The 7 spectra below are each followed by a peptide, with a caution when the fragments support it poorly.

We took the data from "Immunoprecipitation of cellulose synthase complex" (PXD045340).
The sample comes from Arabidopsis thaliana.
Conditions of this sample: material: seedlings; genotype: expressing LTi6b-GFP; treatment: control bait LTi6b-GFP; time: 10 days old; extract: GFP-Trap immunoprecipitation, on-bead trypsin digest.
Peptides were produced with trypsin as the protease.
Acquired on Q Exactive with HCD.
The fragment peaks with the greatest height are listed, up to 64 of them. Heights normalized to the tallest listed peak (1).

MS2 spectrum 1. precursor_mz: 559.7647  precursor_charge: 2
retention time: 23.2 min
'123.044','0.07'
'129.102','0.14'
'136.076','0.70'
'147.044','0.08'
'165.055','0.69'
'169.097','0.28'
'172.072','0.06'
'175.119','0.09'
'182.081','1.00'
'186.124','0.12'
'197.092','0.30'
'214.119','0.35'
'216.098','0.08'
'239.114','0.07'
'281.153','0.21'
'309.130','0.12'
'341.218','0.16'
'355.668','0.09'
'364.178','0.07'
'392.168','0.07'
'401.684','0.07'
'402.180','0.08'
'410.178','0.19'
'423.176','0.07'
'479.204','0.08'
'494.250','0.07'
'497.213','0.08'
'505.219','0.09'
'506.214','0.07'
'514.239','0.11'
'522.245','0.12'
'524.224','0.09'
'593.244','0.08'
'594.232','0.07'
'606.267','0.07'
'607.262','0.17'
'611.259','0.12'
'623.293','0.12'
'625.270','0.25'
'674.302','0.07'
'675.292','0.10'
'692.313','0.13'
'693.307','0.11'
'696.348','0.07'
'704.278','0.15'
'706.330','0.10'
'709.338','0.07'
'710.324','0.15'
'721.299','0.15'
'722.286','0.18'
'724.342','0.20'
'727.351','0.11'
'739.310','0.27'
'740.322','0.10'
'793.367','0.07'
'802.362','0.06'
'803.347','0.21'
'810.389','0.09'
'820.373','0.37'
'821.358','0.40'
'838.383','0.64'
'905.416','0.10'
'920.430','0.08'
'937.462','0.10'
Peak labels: 136.076 imm Y; 172.072 internal NG; 182.081 y1; 186.124 a2; 197.092 b2-NH3; 214.119 b2; 216.098 internal SQ; 239.114 internal HT; 281.153 y2; 309.130 internal GGGH; 355.668 b8²⁺; 494.250 a6; 505.219 b6-NH3; 522.245 b6; 606.267 b7-NH3; 623.293 b7; 692.313 b8-H2O; 693.307 b8-NH3; 710.324 b8; 810.389 a9; 820.373 b9-H2O; 821.358 b9-NH3; 838.383 b9; 905.416 y9; 920.430 b10-NH3; 937.462 b10
Rank 1: VNGGGHTSQVY (confidence 0.99)
Elemental formula: C47H71N15O17
Precursor error: -0.3 ppm
Neutral mass: 1117.515 Da

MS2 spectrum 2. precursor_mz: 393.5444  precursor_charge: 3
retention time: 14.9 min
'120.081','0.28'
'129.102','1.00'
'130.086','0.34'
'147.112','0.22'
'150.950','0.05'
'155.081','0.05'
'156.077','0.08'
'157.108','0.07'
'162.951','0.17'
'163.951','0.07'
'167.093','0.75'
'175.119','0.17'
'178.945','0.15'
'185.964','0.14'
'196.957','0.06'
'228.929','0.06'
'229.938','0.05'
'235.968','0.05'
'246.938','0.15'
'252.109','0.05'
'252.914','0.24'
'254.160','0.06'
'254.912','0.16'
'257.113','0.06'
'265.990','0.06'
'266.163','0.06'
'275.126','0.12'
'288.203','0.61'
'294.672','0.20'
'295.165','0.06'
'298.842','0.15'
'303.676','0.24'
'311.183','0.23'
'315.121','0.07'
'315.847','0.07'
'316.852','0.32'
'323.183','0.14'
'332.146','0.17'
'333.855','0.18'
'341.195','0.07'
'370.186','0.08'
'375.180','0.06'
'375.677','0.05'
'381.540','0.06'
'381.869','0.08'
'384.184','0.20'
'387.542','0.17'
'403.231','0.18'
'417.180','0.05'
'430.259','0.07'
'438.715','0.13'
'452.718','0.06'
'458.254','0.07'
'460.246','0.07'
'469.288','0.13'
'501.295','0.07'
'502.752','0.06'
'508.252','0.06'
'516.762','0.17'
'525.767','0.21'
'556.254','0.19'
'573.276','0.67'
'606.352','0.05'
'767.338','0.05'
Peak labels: 120.081 imm F; 129.102 y1-H2O; 130.086 y1-NH3; 147.112 y1; 254.160 b2; 295.165 y4-NH3²⁺; 303.676 y4²⁺; 311.183 b3; 387.542 p-H2O³⁺; 430.259 a4; 452.718 b7²⁺; 458.254 b4; 469.288 y3; 502.752 y8-H2O²⁺; 508.252 b8-NH3²⁺; 516.762 b8²⁺; 556.254 b5-NH3; 573.276 b5; 606.352 y4
Rank 1: RPGFDHH(cam)KK (confidence 0.60); else RPGFDH(cam)HKK (confidence 0.10); else RPGFDHHK(cam)K (confidence 0.05); else other (confidence 0.25)
Neutral mass: 1177.611 Da

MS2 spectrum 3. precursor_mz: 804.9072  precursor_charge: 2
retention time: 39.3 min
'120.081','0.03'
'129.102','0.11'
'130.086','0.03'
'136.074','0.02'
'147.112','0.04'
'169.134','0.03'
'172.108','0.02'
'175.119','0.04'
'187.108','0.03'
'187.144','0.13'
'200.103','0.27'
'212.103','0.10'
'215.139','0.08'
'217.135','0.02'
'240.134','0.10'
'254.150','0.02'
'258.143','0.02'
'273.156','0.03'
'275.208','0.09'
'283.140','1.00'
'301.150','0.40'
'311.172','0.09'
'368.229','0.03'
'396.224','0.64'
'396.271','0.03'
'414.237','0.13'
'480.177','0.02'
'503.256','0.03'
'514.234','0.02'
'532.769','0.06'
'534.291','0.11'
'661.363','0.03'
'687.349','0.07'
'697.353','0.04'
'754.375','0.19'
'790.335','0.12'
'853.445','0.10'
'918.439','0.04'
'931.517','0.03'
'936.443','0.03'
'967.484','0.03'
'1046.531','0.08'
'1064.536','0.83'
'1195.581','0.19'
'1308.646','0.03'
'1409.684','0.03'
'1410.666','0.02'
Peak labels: 129.102 y1-H2O; 130.086 y1-NH3; 136.074 imm Y; 147.112 y1; 172.108 a2; 187.144 internal TL-CO; 200.103 b2; 212.103 internal PN; 215.139 internal TL; 273.156 a3; 275.208 y2; 283.140 b3-H2O; 301.150 b3; 311.172 internal PNV; 396.224 b4-H2O; 414.237 b4; 532.769 y10²⁺; 534.291 y5; 697.353 y6; 754.375 y7; 853.445 y8; 967.484 y9; 1046.531 y10-H2O; 1064.536 y10; 1195.581 y11; 1308.646 y12
Rank 1: (carb)-GVTLMPNVGYGSDKK (confidence 0.90)
Elemental formula: C69H113N19O23S
Precursor error: +1.3 ppm
Neutral mass: 1607.800 Da

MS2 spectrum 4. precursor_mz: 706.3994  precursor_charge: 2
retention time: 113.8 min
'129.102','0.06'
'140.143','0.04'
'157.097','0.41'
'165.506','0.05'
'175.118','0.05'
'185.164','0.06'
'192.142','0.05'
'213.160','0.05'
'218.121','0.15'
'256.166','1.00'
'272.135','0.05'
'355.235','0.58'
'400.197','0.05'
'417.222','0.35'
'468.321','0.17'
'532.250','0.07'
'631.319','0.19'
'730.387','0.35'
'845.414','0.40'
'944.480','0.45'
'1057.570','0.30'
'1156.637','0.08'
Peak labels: 129.102 a1; 157.097 b1; 175.118 y1; 185.164 internal VI-CO; 213.160 internal VI; 256.166 b2; 272.135 y2-NH3; 355.235 b3; 400.197 y3-NH3; 417.222 y3; 468.321 b4; 532.250 y4; 631.319 y5; 730.387 y6; 845.414 y7; 944.480 y8; 1057.570 y9; 1156.637 y10
Rank 1: (carb)-LVVIVDVVDQNR (confidence 0.90)
Elemental formula: C61H106N18O20
Precursor error: +0.8 ppm
Neutral mass: 1410.784 Da

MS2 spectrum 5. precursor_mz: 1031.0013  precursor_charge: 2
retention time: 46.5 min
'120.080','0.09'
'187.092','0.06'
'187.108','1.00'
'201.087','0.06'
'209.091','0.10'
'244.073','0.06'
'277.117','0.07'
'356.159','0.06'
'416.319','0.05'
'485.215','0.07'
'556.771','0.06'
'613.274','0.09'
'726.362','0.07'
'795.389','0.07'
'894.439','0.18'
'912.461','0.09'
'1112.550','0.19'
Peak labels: 120.080 imm F; 187.108 y2; 201.087 internal AE; 277.117 internal FE; 485.215 b4; 556.771 b10²⁺; 613.274 b5; 726.362 b6; 795.389 b7-H2O; 894.439 b8-H2O; 912.461 b8; 1112.550 b10
Rank 1: AFHEQLSVAEITNSAFEPA (confidence 0.90)
Elemental formula: C92H137N23O31
Precursor error: +1.4 ppm
Neutral mass: 2059.988 Da

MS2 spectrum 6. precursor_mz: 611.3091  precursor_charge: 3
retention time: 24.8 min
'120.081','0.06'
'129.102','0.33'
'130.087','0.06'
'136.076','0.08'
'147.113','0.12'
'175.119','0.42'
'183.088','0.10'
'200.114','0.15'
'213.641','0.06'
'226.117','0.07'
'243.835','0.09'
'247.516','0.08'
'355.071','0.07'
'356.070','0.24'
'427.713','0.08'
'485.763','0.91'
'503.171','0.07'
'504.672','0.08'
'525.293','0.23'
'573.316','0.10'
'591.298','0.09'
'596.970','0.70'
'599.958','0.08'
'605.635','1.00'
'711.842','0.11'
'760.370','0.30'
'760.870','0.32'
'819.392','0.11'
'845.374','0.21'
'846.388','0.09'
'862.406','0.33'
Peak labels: 136.076 imm Y; 175.119 y1; 200.114 b1; 427.713 y7-NH3²⁺; 485.763 y8²⁺; 525.293 y4-NH3; 573.316 b4; 605.635 p-NH3³⁺; 711.842 y12²⁺; 760.370 y13²⁺; 760.870 y13²⁺ isotope; 845.374 b7-NH3; 862.406 b7
Rank 1: (carb)-RLPYSSDVNQSPNRR (confidence 0.40); else other (confidence 0.60)
Neutral mass: 1830.905 Da

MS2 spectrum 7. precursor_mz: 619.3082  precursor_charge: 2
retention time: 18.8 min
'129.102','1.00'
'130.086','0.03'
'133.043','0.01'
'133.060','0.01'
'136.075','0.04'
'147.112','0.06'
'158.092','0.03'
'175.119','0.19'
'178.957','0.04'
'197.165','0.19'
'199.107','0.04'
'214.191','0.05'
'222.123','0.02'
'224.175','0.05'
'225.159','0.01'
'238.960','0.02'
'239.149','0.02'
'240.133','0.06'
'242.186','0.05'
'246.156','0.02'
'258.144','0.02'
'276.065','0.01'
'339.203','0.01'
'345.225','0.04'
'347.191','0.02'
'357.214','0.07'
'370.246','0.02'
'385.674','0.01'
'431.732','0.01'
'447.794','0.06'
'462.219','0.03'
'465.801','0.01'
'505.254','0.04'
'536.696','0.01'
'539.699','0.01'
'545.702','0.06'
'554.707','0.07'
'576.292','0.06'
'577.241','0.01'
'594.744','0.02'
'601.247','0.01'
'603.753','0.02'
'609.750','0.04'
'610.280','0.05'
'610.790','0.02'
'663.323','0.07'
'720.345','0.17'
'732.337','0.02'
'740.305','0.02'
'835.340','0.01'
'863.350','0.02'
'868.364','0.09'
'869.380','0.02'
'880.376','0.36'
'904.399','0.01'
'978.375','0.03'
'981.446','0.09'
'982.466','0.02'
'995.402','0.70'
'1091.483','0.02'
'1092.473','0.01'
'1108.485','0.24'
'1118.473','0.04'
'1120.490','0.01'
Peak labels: 129.102 y1-H2O; 130.086 y1-NH3; 136.075 imm Y; 147.112 y1; 239.149 b2-H2O; 240.133 b2-NH3; 258.144 y2-H2O; 347.191 y3; 370.246 b3; 462.219 y4; 577.241 y5; 610.790 p-NH3²⁺; 740.305 y6; 868.364 y8; 981.446 y9; 1091.483 b10; 1092.473 y10-NH3
Rank 1: KQIGAYDDAEK (confidence 0.90)
Elemental formula: C53H84N14O20
Precursor error: +2.6 ppm
Neutral mass: 1236.602 Da